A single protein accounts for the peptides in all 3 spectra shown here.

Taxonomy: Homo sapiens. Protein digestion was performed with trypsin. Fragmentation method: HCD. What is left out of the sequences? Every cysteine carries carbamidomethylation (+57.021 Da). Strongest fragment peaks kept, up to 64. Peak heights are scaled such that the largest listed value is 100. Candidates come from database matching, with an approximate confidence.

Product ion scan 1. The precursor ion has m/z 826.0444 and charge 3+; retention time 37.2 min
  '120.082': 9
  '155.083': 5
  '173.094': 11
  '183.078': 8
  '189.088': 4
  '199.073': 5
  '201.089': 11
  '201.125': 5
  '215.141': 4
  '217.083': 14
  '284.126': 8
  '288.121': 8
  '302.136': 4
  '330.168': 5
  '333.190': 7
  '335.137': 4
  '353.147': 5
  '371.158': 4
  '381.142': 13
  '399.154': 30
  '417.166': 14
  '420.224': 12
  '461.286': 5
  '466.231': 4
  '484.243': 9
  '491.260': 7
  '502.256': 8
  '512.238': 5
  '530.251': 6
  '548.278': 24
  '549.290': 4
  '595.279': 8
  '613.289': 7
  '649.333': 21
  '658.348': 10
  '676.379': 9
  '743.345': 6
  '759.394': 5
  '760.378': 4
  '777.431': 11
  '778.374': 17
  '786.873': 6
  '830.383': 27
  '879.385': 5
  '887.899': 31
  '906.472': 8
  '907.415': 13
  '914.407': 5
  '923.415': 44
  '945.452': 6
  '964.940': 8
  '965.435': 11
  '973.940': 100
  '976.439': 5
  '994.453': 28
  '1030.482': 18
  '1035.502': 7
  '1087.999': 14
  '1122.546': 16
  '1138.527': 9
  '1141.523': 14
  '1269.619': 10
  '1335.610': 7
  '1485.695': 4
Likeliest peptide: EATDITADSSSEFSEETGASGTRK
ID confidence: near certain, 99%
Explained peaks:
  '120.082': 9 = F immonium
  '155.083': 5 = ?
  '173.094': 11 = a2
  '183.078': 8 = b2-H2O
  '189.088': 4 = int TD-CO
  '199.073': 5 = int TD-H2O
  '201.089': 11 = b2
  '201.125': 5 = ?
  '215.141': 4 = int IT
  '217.083': 14 = int TD
  '284.126': 8 = b3-H2O
  '288.121': 8 = int ATD
  '302.136': 4 = b3
  '330.168': 5 = int TDI
  '333.190': 7 = ?
  '335.137': 4 = ?
  '353.147': 5 = ?
  '371.158': 4 = ?
  '381.142': 13 = ?
  '399.154': 30 = b4-H2O
  '417.166': 14 = b4
  '420.224': 12 = ?
  '461.286': 5 = y4
  '466.231': 4 = ?
  '484.243': 9 = ?
  '491.260': 7 = ?
  '502.256': 8 = a5
  '512.238': 5 = b5-H2O
  '530.251': 6 = b5
  '548.278': 24 = ?
  '549.290': 4 = ?
  '595.279': 8 = ?
  '613.289': 7 = b6-H2O
  '649.333': 21 = ?
  '658.348': 10 = ?
  '676.379': 9 = y7
  '743.345': 6 = y14++
  '759.394': 5 = ?
  '760.378': 4 = ?
  '777.431': 11 = y8
  '778.374': 17 = ?
  '786.873': 6 = y15++
  '830.383': 27 = y16++
  '879.385': 5 = y17-NH3++
  '887.899': 31 = y17++
  '906.472': 8 = y9
  '907.415': 13 = ?
  '914.407': 5 = y18-H2O++
  '923.415': 44 = y18++
  '945.452': 6 = ?
  '964.940': 8 = y19-H2O++
  '965.435': 11 = y19-NH3++
  '973.940': 100 = y19++
  '976.439': 5 = ?
  '994.453': 28 = ?
  '1030.482': 18 = y20++
  '1035.502': 7 = ?
  '1087.999': 14 = y21++
  '1122.546': 16 = y11
  '1138.527': 9 = y22++
  '1141.523': 14 = ?
  '1269.619': 10 = y12
  '1335.610': 7 = ?
  '1485.695': 4 = y14

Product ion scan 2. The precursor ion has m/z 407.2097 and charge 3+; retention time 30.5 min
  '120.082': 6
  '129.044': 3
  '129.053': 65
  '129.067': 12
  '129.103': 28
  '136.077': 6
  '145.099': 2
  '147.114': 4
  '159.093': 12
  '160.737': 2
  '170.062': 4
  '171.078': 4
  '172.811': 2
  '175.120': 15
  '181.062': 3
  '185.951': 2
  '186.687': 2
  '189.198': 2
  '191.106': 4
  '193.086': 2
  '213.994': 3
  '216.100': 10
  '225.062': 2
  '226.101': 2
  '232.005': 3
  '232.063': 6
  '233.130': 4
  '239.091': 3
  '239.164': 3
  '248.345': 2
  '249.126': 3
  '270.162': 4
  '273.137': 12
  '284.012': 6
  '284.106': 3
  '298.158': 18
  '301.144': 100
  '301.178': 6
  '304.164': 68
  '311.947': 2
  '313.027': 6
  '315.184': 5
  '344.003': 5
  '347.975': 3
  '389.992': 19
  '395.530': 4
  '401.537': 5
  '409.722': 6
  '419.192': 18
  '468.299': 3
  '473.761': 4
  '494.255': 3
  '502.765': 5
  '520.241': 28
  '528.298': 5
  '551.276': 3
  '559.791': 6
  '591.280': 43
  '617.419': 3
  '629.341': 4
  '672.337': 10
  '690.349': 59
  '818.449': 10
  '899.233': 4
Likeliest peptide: TNWKVATDER
ID confidence: near certain, 99%
Explained peaks:
  '120.082': 6 = ?
  '129.044': 3 = ?
  '129.053': 65 = ?
  '129.067': 12 = ?
  '129.103': 28 = ?
  '136.077': 6 = ?
  '145.099': 2 = ?
  '147.114': 4 = ?
  '159.093': 12 = W immonium
  '160.737': 2 = ?
  '170.062': 4 = ?
  '171.078': 4 = ?
  '172.811': 2 = ?
  '175.120': 15 = y1
  '181.062': 3 = ?
  '185.951': 2 = ?
  '186.687': 2 = ?
  '189.198': 2 = ?
  '191.106': 4 = ?
  '193.086': 2 = ?
  '213.994': 3 = ?
  '216.100': 10 = b2
  '225.062': 2 = ?
  '226.101': 2 = ?
  '232.005': 3 = ?
  '232.063': 6 = ?
  '233.130': 4 = ?
  '239.091': 3 = ?
  '239.164': 3 = ?
  '248.345': 2 = ?
  '249.126': 3 = ?
  '270.162': 4 = ?
  '273.137': 12 = ?
  '284.012': 6 = ?
  '284.106': 3 = ?
  '298.158': 18 = ?
  '301.144': 100 = ?
  '301.178': 6 = ?
  '304.164': 68 = y2
  '311.947': 2 = ?
  '313.027': 6 = ?
  '315.184': 5 = int WK
  '344.003': 5 = ?
  '347.975': 3 = ?
  '389.992': 19 = ?
  '395.530': 4 = ?
  '401.537': 5 = p-NH3+++
  '409.722': 6 = y7++
  '419.192': 18 = y3
  '468.299': 3 = ?
  '473.761': 4 = ?
  '494.255': 3 = y8-NH3++
  '502.765': 5 = y8++
  '520.241': 28 = y4
  '528.298': 5 = int NWKV
  '551.276': 3 = y9-NH3++
  '559.791': 6 = y9++
  '591.280': 43 = y5
  '617.419': 3 = ?
  '629.341': 4 = b5
  '672.337': 10 = y6-H2O
  '690.349': 59 = y6
  '818.449': 10 = y7
  '899.233': 4 = ?

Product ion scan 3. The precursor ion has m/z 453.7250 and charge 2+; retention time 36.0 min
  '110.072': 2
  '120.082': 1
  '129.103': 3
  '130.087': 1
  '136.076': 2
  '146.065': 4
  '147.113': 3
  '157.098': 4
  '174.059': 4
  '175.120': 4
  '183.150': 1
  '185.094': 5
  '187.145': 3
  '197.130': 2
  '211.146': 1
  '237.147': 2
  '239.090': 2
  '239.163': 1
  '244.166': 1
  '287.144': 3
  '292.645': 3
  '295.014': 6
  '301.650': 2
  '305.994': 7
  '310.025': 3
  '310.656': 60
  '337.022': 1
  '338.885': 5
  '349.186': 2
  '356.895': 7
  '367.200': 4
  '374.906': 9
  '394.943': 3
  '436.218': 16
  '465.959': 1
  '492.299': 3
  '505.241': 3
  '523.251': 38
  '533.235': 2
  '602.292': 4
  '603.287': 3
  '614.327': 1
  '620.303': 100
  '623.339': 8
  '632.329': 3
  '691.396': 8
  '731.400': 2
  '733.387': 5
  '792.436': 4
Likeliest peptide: [Acetyl]-MLPSSSSR
ID confidence: near certain, 99%
Explained peaks:
  '110.072': 2 = ?
  '120.082': 1 = ?
  '129.103': 3 = ?
  '130.087': 1 = ?
  '136.076': 2 = ?
  '146.065': 4 = a1
  '147.113': 3 = ?
  '157.098': 4 = int PS-CO
  '174.059': 4 = b1
  '175.120': 4 = y1
  '183.150': 1 = int LP-CO
  '185.094': 5 = int PS
  '187.145': 3 = ?
  '197.130': 2 = ?
  '211.146': 1 = int LP
  '237.147': 2 = ?
  '239.090': 2 = ?
  '239.163': 1 = ?
  '244.166': 1 = ?
  '287.144': 3 = b2
  '292.645': 3 = ?
  '295.014': 6 = ?
  '301.650': 2 = y6-H2O++
  '305.994': 7 = ?
  '310.025': 3 = ?
  '310.656': 60 = y6++
  '337.022': 1 = ?
  '338.885': 5 = ?
  '349.186': 2 = y3
  '356.895': 7 = ?
  '367.200': 4 = y7++
  '374.906': 9 = ?
  '394.943': 3 = ?
  '436.218': 16 = y4
  '465.959': 1 = ?
  '492.299': 3 = ?
  '505.241': 3 = y5-H2O
  '523.251': 38 = y5
  '533.235': 2 = ?
  '602.292': 4 = y6-H2O
  '603.287': 3 = ?
  '614.327': 1 = ?
  '620.303': 100 = y6
  '623.339': 8 = ?
  '632.329': 3 = ?
  '691.396': 8 = ?
  '731.400': 2 = ?
  '733.387': 5 = y7
  '792.436': 4 = ?

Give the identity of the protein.
Uncharacterized protein NKAPD1 (NKAPD1, Q6ZUT1).

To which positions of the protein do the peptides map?
MLPSSSSR (51-58), EATDITADSSSEFSEETGASGTRK (175-198), TNWKVATDER (275-284).

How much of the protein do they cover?
Out of 292 residues, 42; that is 14%.